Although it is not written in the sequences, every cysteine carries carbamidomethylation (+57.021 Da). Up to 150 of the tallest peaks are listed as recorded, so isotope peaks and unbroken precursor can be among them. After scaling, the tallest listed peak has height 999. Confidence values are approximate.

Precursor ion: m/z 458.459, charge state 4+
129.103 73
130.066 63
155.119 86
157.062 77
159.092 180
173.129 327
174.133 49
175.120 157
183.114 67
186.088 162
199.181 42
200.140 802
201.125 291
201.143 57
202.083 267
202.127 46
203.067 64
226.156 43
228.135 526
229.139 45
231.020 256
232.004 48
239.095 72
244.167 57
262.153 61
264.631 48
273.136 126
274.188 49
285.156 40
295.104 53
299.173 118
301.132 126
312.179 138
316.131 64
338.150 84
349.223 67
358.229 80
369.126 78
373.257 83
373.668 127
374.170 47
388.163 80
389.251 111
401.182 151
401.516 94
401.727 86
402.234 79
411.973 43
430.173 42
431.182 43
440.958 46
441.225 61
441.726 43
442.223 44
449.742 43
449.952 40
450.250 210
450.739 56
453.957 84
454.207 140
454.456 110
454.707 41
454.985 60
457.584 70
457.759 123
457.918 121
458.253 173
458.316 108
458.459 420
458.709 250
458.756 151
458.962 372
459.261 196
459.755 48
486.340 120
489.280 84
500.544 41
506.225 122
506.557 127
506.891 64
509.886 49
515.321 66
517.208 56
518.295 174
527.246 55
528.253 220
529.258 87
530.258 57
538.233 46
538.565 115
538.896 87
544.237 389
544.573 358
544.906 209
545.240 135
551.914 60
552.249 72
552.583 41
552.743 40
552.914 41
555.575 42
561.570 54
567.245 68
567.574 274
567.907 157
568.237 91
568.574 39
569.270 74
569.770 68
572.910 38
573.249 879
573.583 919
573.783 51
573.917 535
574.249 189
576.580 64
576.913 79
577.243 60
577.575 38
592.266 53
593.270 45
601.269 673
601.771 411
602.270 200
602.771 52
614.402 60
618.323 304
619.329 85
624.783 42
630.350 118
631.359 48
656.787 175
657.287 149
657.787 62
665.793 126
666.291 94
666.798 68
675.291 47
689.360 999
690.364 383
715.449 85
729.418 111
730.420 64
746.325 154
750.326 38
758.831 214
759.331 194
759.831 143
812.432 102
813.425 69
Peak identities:
175.120,y1 +R
312.179,y2 +H
441.225,y3 +E
528.253,y4 +S
264.631,y4²⁺
675.291,y5 +M(ox)
338.150,y5²⁺
746.325,y6 +A
373.668,y6²⁺
431.182,y7²⁺ +D
552.743,y9²⁺ +KD
601.269,y10²⁺ +P
401.182,y10³⁺
665.793,y11²⁺ +E
758.831,y12²⁺ +W
506.225,y12³⁺
544.237,y13³⁺ +N
573.249,y14³⁺ +S
201.125,b2 +LS
569.270,y10-CH4SO²⁺
592.266,y10-H2O²⁺
656.787,y11-H2O²⁺
183.114,b2-H2O
173.129,a2
453.957,precursor-H2O⁴⁺
454.207,precursor-NH3⁴⁺
458.459,precursor⁴⁺
388.163,int. SNW
430.173,int. NWE
517.208,int. SNWE
527.246,int. PKDDA
159.092,imm. W
174.133,a2 iso1
202.127,b2 iso1
374.170,y6²⁺ iso1
401.516,y10³⁺ iso1
454.456,precursor-NH3⁴⁺ iso1
454.707,precursor-NH3⁴⁺ iso2
458.709,precursor⁴⁺ iso1
458.962,precursor⁴⁺ iso2
506.557,y12³⁺ iso1
506.891,y12³⁺ iso2
529.258,y4 iso1
530.258,y4 iso2
544.573,y13³⁺ iso1
544.906,y13³⁺ iso2
545.240,y13³⁺ iso3
569.770,y10-CH4SO²⁺ iso1
573.583,y14³⁺ iso1
573.917,y14³⁺ iso2
574.249,y14³⁺ iso3
601.771,y10²⁺ iso1
602.270,y10²⁺ iso2
602.771,y10²⁺ iso3
657.287,y11-H2O²⁺ iso1
657.787,y11-H2O²⁺ iso2
666.291,y11²⁺ iso1
666.798,y11²⁺ iso2
759.331,y12²⁺ iso1
759.831,y12²⁺ iso2
Sequence: LSNWEPKDDAM(ox)SEHR (confidence 99%)
Monoisotopic mass: 1829.8003 Da
Matched intensity: 52%
Bond coverage: 13 of 14
Protein's organism: Homo sapiens
Precursor neutral mass: 1829.807 Da
Residues whose order the peaks leave open: K7-D8

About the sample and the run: Species of origin: Homo sapiens. Digestion enzyme: trypsin. The spectra were recorded with HCD fragmentation.